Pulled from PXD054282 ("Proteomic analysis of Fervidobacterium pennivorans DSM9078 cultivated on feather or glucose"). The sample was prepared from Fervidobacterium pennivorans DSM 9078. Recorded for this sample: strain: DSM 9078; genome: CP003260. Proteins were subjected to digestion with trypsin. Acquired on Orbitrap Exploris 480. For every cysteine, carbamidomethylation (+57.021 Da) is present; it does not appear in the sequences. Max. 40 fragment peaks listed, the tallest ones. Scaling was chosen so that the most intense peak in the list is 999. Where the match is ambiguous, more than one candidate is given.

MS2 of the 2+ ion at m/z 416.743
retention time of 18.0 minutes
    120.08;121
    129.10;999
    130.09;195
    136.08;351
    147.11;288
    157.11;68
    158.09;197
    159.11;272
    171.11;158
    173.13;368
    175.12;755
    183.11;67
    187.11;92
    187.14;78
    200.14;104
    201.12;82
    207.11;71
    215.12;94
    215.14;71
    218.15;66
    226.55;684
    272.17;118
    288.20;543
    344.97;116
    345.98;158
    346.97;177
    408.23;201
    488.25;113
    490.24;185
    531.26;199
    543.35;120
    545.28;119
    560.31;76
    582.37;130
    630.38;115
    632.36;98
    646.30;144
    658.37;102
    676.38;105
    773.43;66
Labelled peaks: y1 = 175.12 | y2 = 288.20 | imm(Y) = 136.08 | parent-NH3²⁺ = 408.23 | y1-NH3 = 158.09 | b5 = 545.28 | a6 = 630.38 | y6 = 676.38 | b6 = 658.37 | y1-H2O = 157.11
Candidates:
#1 RYAPGLR - 0.80